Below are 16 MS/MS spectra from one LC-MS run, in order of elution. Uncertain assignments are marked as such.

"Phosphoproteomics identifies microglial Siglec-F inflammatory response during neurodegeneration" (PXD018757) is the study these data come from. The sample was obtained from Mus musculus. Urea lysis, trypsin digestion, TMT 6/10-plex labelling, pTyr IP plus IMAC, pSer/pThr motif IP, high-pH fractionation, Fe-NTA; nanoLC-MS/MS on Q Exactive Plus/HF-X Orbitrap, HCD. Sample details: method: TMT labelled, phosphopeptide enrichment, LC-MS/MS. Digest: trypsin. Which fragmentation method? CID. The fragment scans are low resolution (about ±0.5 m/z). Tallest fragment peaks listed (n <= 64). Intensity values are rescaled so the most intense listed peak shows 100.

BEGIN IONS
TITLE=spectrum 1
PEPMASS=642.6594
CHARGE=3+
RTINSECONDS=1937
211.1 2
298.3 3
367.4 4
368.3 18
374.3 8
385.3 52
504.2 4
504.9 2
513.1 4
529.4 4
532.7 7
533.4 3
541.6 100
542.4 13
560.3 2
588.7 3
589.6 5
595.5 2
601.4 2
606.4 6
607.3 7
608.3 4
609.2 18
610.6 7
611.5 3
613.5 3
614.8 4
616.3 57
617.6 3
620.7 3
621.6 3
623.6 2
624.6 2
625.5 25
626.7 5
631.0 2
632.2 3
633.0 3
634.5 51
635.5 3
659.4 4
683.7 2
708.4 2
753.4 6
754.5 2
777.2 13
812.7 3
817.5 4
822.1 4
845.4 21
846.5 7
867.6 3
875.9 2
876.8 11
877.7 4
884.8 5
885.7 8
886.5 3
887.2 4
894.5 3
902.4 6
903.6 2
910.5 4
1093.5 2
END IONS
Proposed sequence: [TMT6plex]-GGLSDGEGPPGGRGEAQR (80%) or none of these (20%)
Observed mass: 1924.956 Da
Assignments: 374.3: y3, 560.3: y5, 541.6: y11++, 634.5: y13++, 659.4: b5, 845.4: b7, 902.4: b8, 777.2: b15++, 876.8: b17++, 625.5: y13-H2O++, 846.5: b7 13C, 903.6: b8 13C

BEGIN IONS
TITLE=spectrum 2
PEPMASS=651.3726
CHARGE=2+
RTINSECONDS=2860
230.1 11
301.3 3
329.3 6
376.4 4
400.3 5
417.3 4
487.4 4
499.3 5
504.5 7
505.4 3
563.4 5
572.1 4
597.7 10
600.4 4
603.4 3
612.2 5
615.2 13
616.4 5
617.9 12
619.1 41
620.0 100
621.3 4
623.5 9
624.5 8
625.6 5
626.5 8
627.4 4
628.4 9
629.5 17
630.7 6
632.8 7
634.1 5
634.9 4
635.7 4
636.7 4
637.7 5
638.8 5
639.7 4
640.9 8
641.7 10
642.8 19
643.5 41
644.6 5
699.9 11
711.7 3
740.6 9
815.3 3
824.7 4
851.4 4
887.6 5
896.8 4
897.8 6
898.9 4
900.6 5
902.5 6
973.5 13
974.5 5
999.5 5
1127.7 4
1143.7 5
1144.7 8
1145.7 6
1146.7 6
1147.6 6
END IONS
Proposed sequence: [TMT6plex]-VASGDLQVQR (80%) or none of these (20%)
Observed mass: 1300.731 Da
Assignments: 643.5: y5, 902.5: y8, 973.5: y9, 329.3: b1, 400.3: b2, 487.4: b3, 900.6: b7, 999.5: b8, 1127.7: b9, 626.5: y5-NH3, 740.6: y6-H2O, 301.3: a1, 627.4: y5-NH3 13C, 644.6: y5 13C, 974.5: y9 13C

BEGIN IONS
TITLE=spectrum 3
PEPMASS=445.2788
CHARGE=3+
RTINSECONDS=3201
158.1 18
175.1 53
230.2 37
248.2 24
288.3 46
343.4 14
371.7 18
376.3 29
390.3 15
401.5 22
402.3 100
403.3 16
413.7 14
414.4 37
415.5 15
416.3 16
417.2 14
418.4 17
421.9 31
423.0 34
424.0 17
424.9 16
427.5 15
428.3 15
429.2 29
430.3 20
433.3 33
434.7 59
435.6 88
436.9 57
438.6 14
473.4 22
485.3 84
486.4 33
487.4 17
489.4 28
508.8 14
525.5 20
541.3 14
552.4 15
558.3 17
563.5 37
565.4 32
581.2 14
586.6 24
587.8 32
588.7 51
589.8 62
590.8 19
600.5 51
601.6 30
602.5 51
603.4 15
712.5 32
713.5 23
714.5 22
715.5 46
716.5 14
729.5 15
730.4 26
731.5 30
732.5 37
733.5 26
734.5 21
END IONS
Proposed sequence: no peptide assigned
Observed mass: 1332.815 Da

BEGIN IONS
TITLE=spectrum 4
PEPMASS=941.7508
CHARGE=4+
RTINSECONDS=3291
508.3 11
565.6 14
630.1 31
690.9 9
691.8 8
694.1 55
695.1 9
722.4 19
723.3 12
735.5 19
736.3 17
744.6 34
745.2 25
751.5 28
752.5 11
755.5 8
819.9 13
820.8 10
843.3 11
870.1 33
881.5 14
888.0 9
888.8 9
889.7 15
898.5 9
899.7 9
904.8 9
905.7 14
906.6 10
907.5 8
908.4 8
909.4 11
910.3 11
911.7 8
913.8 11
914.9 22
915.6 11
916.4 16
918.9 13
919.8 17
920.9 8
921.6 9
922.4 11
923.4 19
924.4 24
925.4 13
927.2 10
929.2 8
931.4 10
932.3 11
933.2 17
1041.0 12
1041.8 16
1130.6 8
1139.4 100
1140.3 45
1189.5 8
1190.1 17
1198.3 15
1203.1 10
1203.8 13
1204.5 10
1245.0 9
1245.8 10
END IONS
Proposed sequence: [TMT6plex]-AK[TMT6plex]EVENEQTPVSEPEEEK[TMT6plex]GSQPGPPVER (90%)
Chemical formula: C153[13C]12H266N39[15N]3O57 | Calculated monoisotopic mass: 3762.9521 Da | Error: +5.8 ppm | Share of listed intensity explained: 32% | Protein: Band 4.1-like protein 2 (Epb41l2, O70318) | Protein positions: 27-54 | Organism: Mus musculus | Observed mass: 3762.974 Da
Assignments: 751.5: y7, 755.5: y12++, 933.2: y15++, 1041.0: y17++, 1139.4: y19++, 1189.5: y20++, 508.3: b5++, 565.6: b6++, 630.1: b7++, 694.1: b8++, 744.6: b9++, 752.5: y7 13C

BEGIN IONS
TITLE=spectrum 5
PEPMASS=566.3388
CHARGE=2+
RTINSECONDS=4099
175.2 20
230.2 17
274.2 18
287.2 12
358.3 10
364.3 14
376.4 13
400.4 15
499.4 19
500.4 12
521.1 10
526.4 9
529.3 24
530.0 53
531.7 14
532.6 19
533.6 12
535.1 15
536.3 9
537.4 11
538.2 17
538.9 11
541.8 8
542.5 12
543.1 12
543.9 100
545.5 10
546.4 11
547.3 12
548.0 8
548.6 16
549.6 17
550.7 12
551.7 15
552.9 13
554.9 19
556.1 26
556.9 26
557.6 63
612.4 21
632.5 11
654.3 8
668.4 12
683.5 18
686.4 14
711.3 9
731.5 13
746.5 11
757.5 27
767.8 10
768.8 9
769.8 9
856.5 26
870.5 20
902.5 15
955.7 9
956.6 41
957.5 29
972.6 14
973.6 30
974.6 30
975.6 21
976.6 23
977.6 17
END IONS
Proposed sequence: [TMT6plex]-GVNVSALSR (95%)
Chemical formula: C45[13C]4H87N14[15N]O15 | Calculated monoisotopic mass: 1130.6611 Da | Error: +1.8 ppm | Share of listed intensity explained: 17% | Protein: V-type proton ATPase catalytic subunit A (Atp6v1a, P50516) | Protein positions: 121-129 | Organism: Mus musculus | Observed mass: 1130.663 Da
Assignments: 175.2: y1, 632.5: y6, 746.5: y7, 287.2: b1, 686.4: b5, 757.5: b6, 870.5: b7, 668.4: b5-H2O, 358.3: a2, 557.6: precursor-H2O++

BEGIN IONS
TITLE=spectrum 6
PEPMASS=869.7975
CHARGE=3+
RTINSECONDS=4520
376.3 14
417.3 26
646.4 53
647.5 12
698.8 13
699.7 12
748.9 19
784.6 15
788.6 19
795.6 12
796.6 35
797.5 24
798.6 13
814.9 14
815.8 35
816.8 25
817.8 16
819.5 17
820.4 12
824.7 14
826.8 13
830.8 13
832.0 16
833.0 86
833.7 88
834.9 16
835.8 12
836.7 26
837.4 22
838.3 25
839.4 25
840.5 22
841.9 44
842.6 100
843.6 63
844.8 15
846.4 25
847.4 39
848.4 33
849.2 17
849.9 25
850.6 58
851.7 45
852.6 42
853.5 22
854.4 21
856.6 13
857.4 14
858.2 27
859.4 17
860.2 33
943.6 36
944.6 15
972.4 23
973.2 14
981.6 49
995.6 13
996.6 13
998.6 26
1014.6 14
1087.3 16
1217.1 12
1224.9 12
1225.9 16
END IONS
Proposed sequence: [TMT6plex]-LPSPTAAPQQSASQATPVTQGQGR (90%)
Chemical formula: C107[13C]4H184N33[15N]O38 | Calculated monoisotopic mass: 2606.3615 Da | Error: +3.5 ppm | Share of listed intensity explained: 32% | Protein: Synapsin-1 (Syn1, O88935) | Protein positions: 508-531 | Organism: Mus musculus | Observed mass: 2606.371 Da
Assignments: 417.3: y4, 646.4: y6, 842.6: y8, 943.6: y9, 1014.6: y10, 796.6: b6, 833.0: b15++, 981.6: b18++, 1217.1: b23++, 788.6: b14-H2O++, 1087.3: b20-H2O++, 647.5: y6 13C, 843.6: y8 13C, 944.6: y9 13C

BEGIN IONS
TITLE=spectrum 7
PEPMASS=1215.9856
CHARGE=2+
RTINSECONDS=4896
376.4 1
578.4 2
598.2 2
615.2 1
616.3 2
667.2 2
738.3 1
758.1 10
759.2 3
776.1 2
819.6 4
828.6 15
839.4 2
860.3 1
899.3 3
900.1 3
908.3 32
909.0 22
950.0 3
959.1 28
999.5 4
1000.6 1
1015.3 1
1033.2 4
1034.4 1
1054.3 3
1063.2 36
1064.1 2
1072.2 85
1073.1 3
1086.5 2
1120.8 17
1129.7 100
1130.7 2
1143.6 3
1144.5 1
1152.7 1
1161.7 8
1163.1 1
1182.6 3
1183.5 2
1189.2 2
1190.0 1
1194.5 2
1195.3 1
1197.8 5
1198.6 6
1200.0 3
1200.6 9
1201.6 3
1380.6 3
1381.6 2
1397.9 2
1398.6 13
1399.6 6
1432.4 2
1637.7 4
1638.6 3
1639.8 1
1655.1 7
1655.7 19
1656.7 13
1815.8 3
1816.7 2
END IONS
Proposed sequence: [Acetyl]-MDPETC[Carbamidomethyl]PC[Carbamidomethyl]PTGGSC[Carbamidomethyl]TC[Carbamidomethyl]SDK[TMT6plex] (99%)
Chemical formula: C91[13C]4H152N25[15N]O38S5 | Calculated monoisotopic mass: 2429.9469 Da | Error: +4.0 ppm | Share of listed intensity explained: 79% | Protein: Metallothionein-3 (Mt3, P28184) | Protein positions: 1-19 | Organism: Mus musculus | Observed mass: 2429.957 Da
Assignments: 578.4: y3, 839.4: y5, 999.5: y6, 1086.5: y7, 1143.6: y8, 1200.6: y9, 1398.6: y11, 1655.7: y13, 828.6: y13++, 1815.8: y14, 908.3: y14++, 959.1: y15++, 1072.2: y17++, 1129.7: y18++, 1033.2: b8, 1432.4: b13, 1182.6: y9-H2O, 1380.6: y11-H2O, 1637.7: y13-H2O, 819.6: y13-H2O++, 950.0: y15-H2O++, 1063.2: y17-H2O++, 598.2: b5-H2O, 758.1: b6-H2O, 759.2: b6-H2O 13C, 1000.6: y6 13C, 1034.4: b8 13C, 1144.5: y8 13C, 1201.6: y9 13C, 1399.6: y11 13C, 1638.6: y13-H2O 13C, 1656.7: y13 13C, 1816.7: y14 13C

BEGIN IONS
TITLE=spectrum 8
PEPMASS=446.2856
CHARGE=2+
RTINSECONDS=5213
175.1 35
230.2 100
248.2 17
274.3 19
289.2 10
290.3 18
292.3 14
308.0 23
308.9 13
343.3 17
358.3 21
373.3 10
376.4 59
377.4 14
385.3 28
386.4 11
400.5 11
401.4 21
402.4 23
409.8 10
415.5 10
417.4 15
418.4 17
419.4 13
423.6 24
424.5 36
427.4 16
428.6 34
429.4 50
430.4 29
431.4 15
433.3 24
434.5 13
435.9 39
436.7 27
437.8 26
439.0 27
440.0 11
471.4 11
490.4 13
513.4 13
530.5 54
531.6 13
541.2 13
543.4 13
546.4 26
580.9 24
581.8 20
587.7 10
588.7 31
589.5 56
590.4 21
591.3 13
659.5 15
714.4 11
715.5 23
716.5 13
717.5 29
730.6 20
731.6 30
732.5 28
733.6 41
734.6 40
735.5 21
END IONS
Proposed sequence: no reliable match
Observed mass: 890.557 Da

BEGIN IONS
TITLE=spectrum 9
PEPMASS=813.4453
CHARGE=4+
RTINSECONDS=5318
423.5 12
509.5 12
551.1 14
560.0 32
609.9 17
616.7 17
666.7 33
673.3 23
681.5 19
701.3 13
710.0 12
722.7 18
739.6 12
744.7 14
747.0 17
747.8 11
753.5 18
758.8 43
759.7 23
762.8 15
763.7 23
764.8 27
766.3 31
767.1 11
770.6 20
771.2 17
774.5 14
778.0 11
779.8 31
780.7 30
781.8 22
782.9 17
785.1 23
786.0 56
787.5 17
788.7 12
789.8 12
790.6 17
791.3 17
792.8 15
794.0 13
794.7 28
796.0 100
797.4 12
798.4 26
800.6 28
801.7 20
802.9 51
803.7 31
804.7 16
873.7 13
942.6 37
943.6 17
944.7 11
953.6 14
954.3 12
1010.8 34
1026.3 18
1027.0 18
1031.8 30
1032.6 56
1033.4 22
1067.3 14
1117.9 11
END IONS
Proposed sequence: [TMT6plex]-EK[TMT6plex]ETATLNC[Carbamidomethyl]QSSGSK[TMT6plex]PAAQLTWR (99%)
Chemical formula: C131[13C]12H235N36[15N]3O44S | Calculated monoisotopic mass: 3249.7384 Da | Error: +4.2 ppm | Share of listed intensity explained: 24% | Protein: Cell adhesion molecule 3 (Cadm3, Q99N28) | Protein positions: 142-164 | Organism: Mus musculus | Observed mass: 3249.752 Da
Assignments: 774.5: y6, 942.6: y8, 722.7: y11++, 766.3: y12++, 873.7: y14++, 953.6: y15++, 1010.8: y16++, 1067.3: y17++, 1117.9: y18++, 509.5: b5++, 560.0: b6++, 616.7: b7++, 753.5: b9++, 423.5: b3++ or y7++, 802.9: y20+++ or b16+++, 943.6: y8 13C

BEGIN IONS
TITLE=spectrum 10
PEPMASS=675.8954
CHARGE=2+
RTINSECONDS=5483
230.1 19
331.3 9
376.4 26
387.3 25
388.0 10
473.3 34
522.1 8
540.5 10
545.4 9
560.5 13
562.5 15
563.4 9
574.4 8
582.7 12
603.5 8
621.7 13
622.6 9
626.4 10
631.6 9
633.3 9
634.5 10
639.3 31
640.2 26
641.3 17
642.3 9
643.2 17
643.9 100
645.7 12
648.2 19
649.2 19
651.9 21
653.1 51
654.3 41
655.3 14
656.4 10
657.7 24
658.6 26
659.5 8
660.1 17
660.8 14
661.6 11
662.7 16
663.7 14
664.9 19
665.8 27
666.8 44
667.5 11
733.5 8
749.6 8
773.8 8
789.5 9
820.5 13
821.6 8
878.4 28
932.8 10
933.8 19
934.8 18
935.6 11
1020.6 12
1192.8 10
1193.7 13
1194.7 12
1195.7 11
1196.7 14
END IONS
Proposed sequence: [TMT6plex]-TSISGNWK[TMT6plex] (90%)
Chemical formula: C55[13C]8H101N13[15N]2O17 | Calculated monoisotopic mass: 1349.7709 Da | Error: +4.0 ppm | Share of listed intensity explained: 14% | Observed mass: 1349.776 Da
Assignments: 376.4: y1, 562.5: y2, 733.5: y4, 820.5: y5, 1020.6: y7, 331.3: b1, 789.5: b6, 545.4: y2-NH3, 666.8: precursor-H2O++, 821.6: y5 13C

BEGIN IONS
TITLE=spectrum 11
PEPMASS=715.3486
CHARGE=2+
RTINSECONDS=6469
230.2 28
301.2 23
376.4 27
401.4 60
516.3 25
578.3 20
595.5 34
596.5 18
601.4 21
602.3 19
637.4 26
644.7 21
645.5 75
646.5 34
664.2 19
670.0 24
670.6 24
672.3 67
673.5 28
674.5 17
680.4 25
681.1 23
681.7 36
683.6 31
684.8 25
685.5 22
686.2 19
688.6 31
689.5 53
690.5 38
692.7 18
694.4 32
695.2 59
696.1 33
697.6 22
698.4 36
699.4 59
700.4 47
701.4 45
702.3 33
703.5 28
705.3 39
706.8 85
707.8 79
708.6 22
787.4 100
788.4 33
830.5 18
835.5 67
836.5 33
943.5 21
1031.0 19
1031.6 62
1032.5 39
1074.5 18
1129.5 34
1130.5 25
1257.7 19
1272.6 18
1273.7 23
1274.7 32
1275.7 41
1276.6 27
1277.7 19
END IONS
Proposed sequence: [TMT6plex]-AWNAYPYC[Carbamidomethyl]R (60%) or none of these (40%)
Observed mass: 1428.683 Da
Assignments: 595.5: y4, 943.5: y7, 1129.5: y8, 301.2: b1, 601.4: b3, 672.3: b4, 835.5: b5, 578.3: y4-NH3, 596.5: y4 13C, 673.5: b4 13C, 836.5: b5 13C, 1130.5: y8 13C

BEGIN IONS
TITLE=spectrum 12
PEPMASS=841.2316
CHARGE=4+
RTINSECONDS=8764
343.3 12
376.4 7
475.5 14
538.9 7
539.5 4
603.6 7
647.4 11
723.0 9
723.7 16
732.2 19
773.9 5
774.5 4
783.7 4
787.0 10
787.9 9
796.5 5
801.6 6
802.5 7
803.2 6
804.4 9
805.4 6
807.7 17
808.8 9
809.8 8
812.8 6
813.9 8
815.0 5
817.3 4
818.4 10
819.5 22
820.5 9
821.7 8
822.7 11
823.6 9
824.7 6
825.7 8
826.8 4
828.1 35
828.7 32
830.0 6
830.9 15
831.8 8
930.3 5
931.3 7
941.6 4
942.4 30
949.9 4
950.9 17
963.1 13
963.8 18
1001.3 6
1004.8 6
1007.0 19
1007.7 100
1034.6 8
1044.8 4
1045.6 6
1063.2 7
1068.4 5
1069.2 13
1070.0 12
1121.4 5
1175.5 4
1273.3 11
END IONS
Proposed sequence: [TMT6plex]-IPVPEDK[TMT6plex]YTALVDQEEK[TMT6plex]EDVK[TMT6plex] (90%)
Chemical formula: C140[13C]16H253N29[15N]4O47 | Calculated monoisotopic mass: 3360.8840 Da | Error: +4.0 ppm | Share of listed intensity explained: 34% | Protein: ATP synthase peripheral stalk subunit d, mitochondrial (Atp5pd, Q9DCX2) | Protein positions: 79-99 | Organism: Mus musculus | Observed mass: 3360.897 Da
Assignments: 376.4: y1, 475.5: y2, 538.9: y5++, 603.6: y6++, 732.2: y8++, 931.3: y12++, 1063.2: y14++, 828.1: y15+++, 1007.7: y20+++, 343.3: b1, 539.5: b3, 787.0: b10++, 950.9: b13++

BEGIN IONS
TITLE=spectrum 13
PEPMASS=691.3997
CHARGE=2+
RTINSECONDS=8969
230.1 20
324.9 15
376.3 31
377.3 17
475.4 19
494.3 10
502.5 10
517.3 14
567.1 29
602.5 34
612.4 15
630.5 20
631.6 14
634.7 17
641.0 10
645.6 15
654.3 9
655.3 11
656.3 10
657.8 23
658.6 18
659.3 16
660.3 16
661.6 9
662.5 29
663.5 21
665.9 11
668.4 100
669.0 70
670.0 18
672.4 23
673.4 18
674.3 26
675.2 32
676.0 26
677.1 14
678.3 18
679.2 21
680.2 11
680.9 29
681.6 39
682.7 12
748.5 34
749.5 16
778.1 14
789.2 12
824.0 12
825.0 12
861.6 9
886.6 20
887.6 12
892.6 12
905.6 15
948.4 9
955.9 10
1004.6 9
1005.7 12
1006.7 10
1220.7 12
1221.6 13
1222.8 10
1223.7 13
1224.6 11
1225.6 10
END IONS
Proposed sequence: [TMT6plex]-FIWNSEK[TMT6plex] (30%) or none of these (70%)
Observed mass: 1380.785 Da
Assignments: 376.3: y1, 892.6: y5, 1005.7: y6

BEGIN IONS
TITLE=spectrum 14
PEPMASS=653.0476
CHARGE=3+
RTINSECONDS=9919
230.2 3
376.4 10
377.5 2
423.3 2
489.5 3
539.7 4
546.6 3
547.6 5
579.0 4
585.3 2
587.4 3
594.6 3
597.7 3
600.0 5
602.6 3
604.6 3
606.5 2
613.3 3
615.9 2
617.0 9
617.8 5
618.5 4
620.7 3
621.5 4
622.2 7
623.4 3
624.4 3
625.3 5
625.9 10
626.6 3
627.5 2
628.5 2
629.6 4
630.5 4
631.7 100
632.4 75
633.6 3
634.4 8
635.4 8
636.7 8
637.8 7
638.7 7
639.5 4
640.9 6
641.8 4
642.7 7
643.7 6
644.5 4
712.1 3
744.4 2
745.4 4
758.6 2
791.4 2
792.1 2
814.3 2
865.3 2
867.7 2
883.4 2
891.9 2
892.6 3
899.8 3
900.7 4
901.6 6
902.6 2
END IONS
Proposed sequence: no confident match
Observed mass: 1956.121 Da

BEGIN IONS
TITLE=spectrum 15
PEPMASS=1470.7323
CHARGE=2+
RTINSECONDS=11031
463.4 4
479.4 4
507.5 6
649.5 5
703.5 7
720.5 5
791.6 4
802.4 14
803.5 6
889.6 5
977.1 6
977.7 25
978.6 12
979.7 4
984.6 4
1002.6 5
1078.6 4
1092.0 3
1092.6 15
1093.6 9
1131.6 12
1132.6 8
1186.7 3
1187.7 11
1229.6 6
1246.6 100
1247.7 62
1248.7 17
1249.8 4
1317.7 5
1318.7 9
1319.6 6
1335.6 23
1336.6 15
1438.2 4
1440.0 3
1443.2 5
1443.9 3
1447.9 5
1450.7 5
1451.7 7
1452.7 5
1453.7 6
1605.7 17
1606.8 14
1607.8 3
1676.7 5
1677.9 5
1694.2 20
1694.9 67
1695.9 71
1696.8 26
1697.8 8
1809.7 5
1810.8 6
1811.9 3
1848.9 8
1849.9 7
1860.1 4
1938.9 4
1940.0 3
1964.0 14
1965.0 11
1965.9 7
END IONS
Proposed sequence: [TMT6plex]-NYPVVSIEDPFDQDDWAAWSK[TMT6plex] (99%)
Chemical formula: C130[13C]8H196N28[15N]2O41 | Calculated monoisotopic mass: 2939.4383 Da | Error: +4.0 ppm | Share of listed intensity explained: 77% | Protein: Gamma-enolase (Eno2, P17183) | Protein positions: 286-306 | Organism: Mus musculus | Observed mass: 2939.450 Da
Assignments: 463.4: y2, 649.5: y3, 720.5: y4, 791.6: y5, 977.7: y6, 1092.6: y7, 1335.6: y9, 1450.7: y10, 1694.9: y12, 1809.7: y13, 1938.9: y14, 802.4: b5, 889.6: b6, 1002.6: b7, 1131.6: b8, 1246.6: b9, 1605.7: b12, 1848.9: b14, 1964.0: b15, 1317.7: y9-H2O, 1318.7: y9-NH3, 1676.7: y12-H2O, 984.6: b7-H2O, 1229.6: b9-NH3, 479.4: a2, 803.5: b5 13C, 978.6: y6 13C, 1093.6: y7 13C, 1132.6: b8 13C, 1247.7: b9 13C, 1319.6: y9-NH3 13C, 1336.6: y9 13C, 1606.8: b12 13C, 1695.9: y12 13C, 1810.8: y13 13C, 1849.9: b14 13C, 1940.0: y14 13C, 1965.0: b15 13C

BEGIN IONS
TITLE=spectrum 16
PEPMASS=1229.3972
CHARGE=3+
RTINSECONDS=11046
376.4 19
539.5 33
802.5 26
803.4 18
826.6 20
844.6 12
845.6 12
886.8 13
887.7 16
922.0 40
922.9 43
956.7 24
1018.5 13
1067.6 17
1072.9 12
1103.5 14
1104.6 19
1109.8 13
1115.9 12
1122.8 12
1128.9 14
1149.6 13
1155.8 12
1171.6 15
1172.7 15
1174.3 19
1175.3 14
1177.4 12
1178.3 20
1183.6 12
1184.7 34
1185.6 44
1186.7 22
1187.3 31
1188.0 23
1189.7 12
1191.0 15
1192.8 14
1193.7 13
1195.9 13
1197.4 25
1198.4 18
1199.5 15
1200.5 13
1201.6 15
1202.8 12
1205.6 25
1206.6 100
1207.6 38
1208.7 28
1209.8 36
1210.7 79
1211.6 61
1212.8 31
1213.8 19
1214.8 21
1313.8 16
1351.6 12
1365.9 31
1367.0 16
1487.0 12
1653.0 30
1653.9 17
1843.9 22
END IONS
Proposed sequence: [TMT6plex]-LQLLEPFDK[TMT6plex]WDGK[TMT6plex]DLEDLQILIK[TMT6plex] (90%)
Chemical formula: C161[13C]16H285N33[15N]4O46 | Calculated monoisotopic mass: 3685.1518 Da | Error: +4.9 ppm | Share of listed intensity explained: 26% | Protein: Aconitate hydratase, mitochondrial (Aco2, Q99KI0) | Protein positions: 565-587 | Organism: Mus musculus | Observed mass: 3685.170 Da
Assignments: 376.4: y1, 956.7: y6, 1313.8: y9, 1185.6: b8, 1843.9: b11, 922.9: b11++, 1187.3: b14++, 1365.9: b17++, 1104.6: b22+++, 1183.6: y8-NH3, 1178.3: b14-H2O++, 826.6: b5 or y5-NH3, 922.0: y12++ or y17+++, 1072.9: y14++ or y21+++, 1186.7: b8 13C